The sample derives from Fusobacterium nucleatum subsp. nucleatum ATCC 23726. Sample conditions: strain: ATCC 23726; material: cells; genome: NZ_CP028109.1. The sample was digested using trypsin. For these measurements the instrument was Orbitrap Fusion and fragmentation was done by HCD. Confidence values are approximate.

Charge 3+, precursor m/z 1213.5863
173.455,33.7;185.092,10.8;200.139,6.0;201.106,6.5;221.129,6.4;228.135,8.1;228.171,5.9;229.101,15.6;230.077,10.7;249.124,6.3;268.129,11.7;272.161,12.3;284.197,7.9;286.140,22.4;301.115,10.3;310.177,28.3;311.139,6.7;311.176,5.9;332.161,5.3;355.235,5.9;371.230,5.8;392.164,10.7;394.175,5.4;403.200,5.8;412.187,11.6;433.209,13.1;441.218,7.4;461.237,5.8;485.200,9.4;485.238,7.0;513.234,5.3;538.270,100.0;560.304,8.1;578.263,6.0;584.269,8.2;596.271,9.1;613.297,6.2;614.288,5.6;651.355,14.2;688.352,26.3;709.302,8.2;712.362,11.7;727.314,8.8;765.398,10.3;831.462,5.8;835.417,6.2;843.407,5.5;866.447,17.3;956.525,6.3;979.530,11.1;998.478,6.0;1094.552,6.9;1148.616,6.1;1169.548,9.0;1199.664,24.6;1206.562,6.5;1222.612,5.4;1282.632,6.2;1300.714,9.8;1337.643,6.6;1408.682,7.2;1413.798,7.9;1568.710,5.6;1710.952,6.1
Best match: TTTFYMITGIVKPDSGQVMC[+57.0215]ADQDITNLPMYK
Confidence: fairly confident
Theoretical neutral mass: 3637.7177 Da
Error: +5.3 ppm
Bonds covered: 13 of 31
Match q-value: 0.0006
Source protein: ABC transporter, ATP-binding protein (HMPREF0397_0631, D5RBP6)
Location: 43-74
Measured neutral mass: 3637.737 Da
Order not shown by the fragments: T1-Y5, M6-M19, Y31-K32
Matched peaks:
173.455,33.7 ?;185.092,10.8 b2-H2O;200.139,6.0 int(QV-CO);201.106,6.5 int(PM-CO);221.129,6.4 int(TF-CO);228.135,8.1 int(QV);228.171,5.9 int(VK);229.101,15.6 int(PM);230.077,10.7 ?;249.124,6.3 int(TF);268.129,11.7 ?;272.161,12.3 int(ITG);284.197,7.9 ?;286.140,22.4 b3-H2O;301.115,10.3 ?;310.177,28.3 y2;311.139,6.7 int(FY);311.176,5.9 ?;332.161,5.3 ?;355.235,5.9 ?;371.230,5.8 int(TGIV);392.164,10.7 int(PMY);394.175,5.4 int(TFY-H2O);403.200,5.8 int(MITG);412.187,11.6 int(TFY);433.209,13.1 b4-H2O;441.218,7.4 y3;461.237,5.8 ?;485.200,9.4 int(PDSGQ);485.238,7.0 ?;513.234,5.3 int(TTFY);538.270,100.0 y4;560.304,8.1 ?;578.263,6.0 ?;584.269,8.2 int(PDSGQV);596.271,9.1 b5-H2O;613.297,6.2 ?;614.288,5.6 b5;651.355,14.2 y5;688.352,26.3 ?;709.302,8.2 ?;712.362,11.7 ?;727.314,8.8 b6-H2O;765.398,10.3 y6;831.462,5.8 ?;835.417,6.2 ?;843.407,5.5 ?;866.447,17.3 y7;956.525,6.3 ?;979.530,11.1 y8;998.478,6.0 ?;1094.552,6.9 y9;1148.616,6.1 ?;1169.548,9.0 ?;1199.664,24.6 ?;1206.562,6.5 ?;1222.612,5.4 y10;1282.632,6.2 ?;1300.714,9.8 ?;1337.643,6.6 y11;1408.682,7.2 y12;1413.798,7.9 ?;1568.710,5.6 y13;1710.952,6.1 ?